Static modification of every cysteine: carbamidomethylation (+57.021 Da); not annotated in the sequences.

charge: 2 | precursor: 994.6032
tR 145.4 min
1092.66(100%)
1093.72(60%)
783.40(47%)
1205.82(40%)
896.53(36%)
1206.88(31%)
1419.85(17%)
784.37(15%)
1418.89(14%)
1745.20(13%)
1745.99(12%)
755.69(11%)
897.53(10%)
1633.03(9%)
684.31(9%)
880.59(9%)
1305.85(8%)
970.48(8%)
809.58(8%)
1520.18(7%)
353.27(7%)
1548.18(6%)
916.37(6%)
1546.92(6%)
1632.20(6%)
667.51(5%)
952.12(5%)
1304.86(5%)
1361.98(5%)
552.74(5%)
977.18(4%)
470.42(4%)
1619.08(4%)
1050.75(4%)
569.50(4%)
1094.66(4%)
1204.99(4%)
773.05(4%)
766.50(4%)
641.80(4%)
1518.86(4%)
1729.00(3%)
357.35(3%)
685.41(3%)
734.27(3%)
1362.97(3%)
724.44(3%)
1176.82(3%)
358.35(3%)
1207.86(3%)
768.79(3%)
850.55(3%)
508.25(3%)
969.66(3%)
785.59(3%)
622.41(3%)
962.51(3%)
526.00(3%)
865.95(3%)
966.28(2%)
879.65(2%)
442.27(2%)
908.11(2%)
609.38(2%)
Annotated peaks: y4 at 470.42, y5 at 569.50, y10 at 1092.66, y11 at 1205.82, y12 at 1304.86, y13 at 1361.98, y14 at 1418.89, b8 at 684.31, b9 at 783.40, b10 at 896.53, b15 at 1419.85, b16 at 1518.86, b18 at 1745.20, y6-H2O at 622.41, b7-H2O at 609.38, b9-NH3 at 766.50, b10-NH3 at 879.65, b8 isotope at 685.41, b9 isotope at 784.37, b10 isotope at 897.53, y10 isotope at 1093.72, y11 isotope at 1206.88, y13 isotope at 1362.97
Top hit: VTIAQGGGVLPNIQAVLLPK [probable]
Modifications: none
Calculated monoisotopic mass: 1987.1830 Da
Intensity explained: 69%
Cleavages seen: 8 of 19
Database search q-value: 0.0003
From protein: Histone H2A (A0A8I3NEW3)
Location: 71-90
Order not shown by the fragments: V1-G6, P11-A15, P19-K20

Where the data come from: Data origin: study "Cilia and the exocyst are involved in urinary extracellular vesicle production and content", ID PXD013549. The specimen is from Canis lupus familiaris. The sample: strain: MDCK; material: extracellular vesicles from conditioned medium; medium: MEM with 5% exosome-depleted FBS; extract: ultracentrifugation pellet, tryptic digest. Protease for the digest: trypsin. Data were collected on LTQ Orbitrap Elite. Fragment masses are of low resolution, good to about 0.5 m/z.